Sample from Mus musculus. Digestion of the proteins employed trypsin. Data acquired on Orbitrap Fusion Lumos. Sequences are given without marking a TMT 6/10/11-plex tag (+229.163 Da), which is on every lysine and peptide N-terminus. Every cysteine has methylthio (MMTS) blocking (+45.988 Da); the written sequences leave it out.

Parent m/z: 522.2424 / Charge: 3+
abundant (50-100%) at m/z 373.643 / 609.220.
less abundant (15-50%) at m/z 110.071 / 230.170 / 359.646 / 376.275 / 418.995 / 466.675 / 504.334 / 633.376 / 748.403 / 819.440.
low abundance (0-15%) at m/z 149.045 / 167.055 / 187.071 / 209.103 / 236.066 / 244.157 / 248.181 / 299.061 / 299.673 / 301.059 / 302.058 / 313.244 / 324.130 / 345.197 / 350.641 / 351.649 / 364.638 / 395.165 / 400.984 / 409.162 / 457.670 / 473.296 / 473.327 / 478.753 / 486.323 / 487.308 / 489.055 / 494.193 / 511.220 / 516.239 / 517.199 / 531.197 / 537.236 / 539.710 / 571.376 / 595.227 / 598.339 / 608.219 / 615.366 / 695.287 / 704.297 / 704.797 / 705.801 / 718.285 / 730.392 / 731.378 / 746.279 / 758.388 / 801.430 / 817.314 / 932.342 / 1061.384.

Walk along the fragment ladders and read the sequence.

The 3+ precursor ion, m/z 522.2424, has neutral mass 1563.705 Da.

The y-ion series, read from the C-terminus, with a start of 19.018 (water plus a proton):
y1 376.275: +357.257 = K(+229.16)
y2 504.334: +128.059 = Q
y3 633.376: +129.042 = E
y4 748.403: +115.027 = D
y5 819.440: +71.037 = A
Delta mass, final y ion to intact peptide (MH+): 745.27 = a gap, left open

b-ion ladder, read starting at the N-terminus, from a single proton (1.007):
b1 345.197: +344.190 = D with the terminal +229.16
b2 494.193: +148.996 = C(+45.99)
b3 609.220: +115.027 = D
b4 746.279: +137.059 = H
b5 817.314: +71.035 = A
b6 932.342: +115.028 = D
b7 1061.384: +129.042 = E
Taking water and the last b ion from MH+ leaves 485.32 = a gap (could be K(+229.16) + Q, in either order)

DCDHADEQK, calculated mass 1563.706 Da, is the peptide that was matched.

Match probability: 0.99
Assignments:
110.071,immonium H
187.071,int AD
209.103,int HA
230.170,whole tag
244.157,y2-NH3++
324.130,int DHA
345.197,b1
364.638,b4-H2O++
373.643,b4++
376.275,y1
409.162,b5++
457.670,b6-H2O++
466.675,b6++
478.753,y6++
486.323,y2-H2O
487.308,y2-NH3
494.193,b2
504.334,y2
516.239,precursor-H2O+++
531.197,b7++
595.227,b8++
609.220,b3
615.366,y3-H2O
633.376,y3
718.285,a4
730.392,y4-H2O
731.378,y4-NH3
746.279,b4
748.403,y4
801.430,y5-H2O
817.314,b5
819.440,y5
932.342,b6
1061.384,b7